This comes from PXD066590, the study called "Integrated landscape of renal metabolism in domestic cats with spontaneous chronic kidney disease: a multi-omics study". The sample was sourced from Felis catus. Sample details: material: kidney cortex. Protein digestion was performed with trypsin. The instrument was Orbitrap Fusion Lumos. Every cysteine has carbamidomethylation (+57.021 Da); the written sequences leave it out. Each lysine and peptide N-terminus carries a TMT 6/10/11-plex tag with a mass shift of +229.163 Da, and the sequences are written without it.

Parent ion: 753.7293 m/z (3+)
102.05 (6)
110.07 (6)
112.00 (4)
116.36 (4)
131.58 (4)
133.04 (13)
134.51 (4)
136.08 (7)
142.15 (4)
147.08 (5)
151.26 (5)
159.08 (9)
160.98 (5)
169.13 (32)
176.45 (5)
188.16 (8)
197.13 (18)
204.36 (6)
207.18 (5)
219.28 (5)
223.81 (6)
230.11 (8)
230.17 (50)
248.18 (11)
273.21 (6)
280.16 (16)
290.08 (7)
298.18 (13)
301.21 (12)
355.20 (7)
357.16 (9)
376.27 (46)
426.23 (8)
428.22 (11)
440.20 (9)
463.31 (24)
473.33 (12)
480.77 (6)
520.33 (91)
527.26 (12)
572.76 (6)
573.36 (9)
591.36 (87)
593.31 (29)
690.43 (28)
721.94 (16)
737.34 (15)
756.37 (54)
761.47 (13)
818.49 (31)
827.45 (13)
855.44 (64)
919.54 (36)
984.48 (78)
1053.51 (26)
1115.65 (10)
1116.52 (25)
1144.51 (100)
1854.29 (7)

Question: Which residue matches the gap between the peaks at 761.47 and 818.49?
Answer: gap=57.02; residue=glycine (G); residue mass=57.02

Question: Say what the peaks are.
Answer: y1 = 376.27, y2 = 463.31, y3 = 520.33, y4 = 591.36, y5 = 690.43, y6 = 761.47, y7 = 818.49, y8 = 919.54, y10 = 1115.65, b1 = 301.21, b3 = 593.31, b4 = 756.37, b5 = 855.44, b6 = 984.48, b7 = 1144.51, y4-H2O = 573.36, a1 = 273.21, a5 = 827.45, a7 = 1116.52, internal TG = 159.08, internal PV-CO = 169.13, internal PV = 197.13, internal TGA = 230.11, internal PVT-H2O = 280.16, internal EC = 290.08, internal PVT = 298.18, internal PVTG = 355.20, internal CPV = 357.16, internal PVTGA = 426.23, immonium E = 102.05, immonium C(cam) = 133.04, immonium Y = 136.08, cleaved tag = 230.17

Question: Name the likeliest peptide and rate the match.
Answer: AYEYVECPVTGAVAGSK
Confidence in the match: 99%

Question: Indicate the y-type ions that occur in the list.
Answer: y1, y2, y3, y4, y5, y6, y7, y8 and y10.